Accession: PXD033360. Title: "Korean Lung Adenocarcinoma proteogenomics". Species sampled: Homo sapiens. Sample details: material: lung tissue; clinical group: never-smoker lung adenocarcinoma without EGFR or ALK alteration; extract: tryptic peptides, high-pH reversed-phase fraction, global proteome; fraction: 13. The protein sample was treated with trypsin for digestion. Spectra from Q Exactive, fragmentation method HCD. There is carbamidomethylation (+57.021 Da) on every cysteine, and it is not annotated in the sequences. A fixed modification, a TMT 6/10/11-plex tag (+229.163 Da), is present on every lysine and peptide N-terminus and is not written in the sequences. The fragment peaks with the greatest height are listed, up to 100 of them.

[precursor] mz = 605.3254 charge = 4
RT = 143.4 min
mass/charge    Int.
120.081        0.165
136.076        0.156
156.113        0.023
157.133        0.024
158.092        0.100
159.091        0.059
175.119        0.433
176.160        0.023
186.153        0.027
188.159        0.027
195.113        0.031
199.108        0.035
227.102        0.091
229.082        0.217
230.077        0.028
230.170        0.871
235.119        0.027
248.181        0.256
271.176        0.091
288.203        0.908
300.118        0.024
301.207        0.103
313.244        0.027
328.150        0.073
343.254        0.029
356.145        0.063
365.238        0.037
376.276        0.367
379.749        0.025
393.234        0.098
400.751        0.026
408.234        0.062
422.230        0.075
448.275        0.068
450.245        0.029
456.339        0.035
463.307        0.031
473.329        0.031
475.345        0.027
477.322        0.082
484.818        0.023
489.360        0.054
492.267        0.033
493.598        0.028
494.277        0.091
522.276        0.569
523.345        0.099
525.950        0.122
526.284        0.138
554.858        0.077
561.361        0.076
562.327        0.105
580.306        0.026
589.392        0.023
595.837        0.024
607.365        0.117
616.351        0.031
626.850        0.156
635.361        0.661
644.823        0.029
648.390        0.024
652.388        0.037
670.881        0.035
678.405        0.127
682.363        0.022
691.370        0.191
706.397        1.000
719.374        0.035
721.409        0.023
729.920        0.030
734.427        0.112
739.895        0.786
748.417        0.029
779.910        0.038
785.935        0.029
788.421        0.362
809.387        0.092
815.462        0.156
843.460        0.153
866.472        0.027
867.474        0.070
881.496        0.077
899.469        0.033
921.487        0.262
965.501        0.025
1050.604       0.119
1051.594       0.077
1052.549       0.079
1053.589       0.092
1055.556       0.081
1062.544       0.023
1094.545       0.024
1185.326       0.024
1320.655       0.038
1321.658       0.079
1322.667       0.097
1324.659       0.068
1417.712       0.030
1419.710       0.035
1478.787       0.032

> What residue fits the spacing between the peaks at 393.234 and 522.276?
The interval measures 129.042 and matches glutamate (E), residue mass 129.043.

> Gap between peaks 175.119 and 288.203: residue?
It works out to 113.084, which fits leucine or isoleucine (L/I) (residue mass 113.084).

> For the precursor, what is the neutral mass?
Multiplying (m/z − 1.00728) by 4 gives a neutral mass of 2417.272 Da.

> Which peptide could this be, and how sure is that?
YELAHPPEEWKYELR [0.99]

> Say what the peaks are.
175.119 [y1] | 288.203 [y2] | 580.306 [y4] | 562.327 [y6^2+] | 626.850 [y7^2+] | 691.370 [y8^2+] | 1478.787 [y9] | 739.895 [y9^2+] | 493.598 [y9^3+] | 788.421 [y10^2+] | 525.950 [y10^3+] | 393.234 [b1] | 522.276 [b2] | 635.361 [b3] | 706.397 [b4] | 843.460 [b5] | 422.230 [b5^2+] | 158.092 [y1-17] | 271.176 [y2-17] | 682.363 [y8-18^2+] | 779.910 [y10-17^2+] | 365.238 [a1] | 494.277 [a2] | 607.365 [a3] | 678.405 [a4] | 815.462 [a5] | 195.113 [int PP] | 199.108 [int PE-28] | 227.102 [int PE] | 235.119 [int HP] | 356.145 [int PEE] | 1062.544 [int PEEWKY] | 136.076 [imm Y] | 159.091 [imm W] | 230.170 [cleaved tag] | 526.284 [y10^3+ isotope]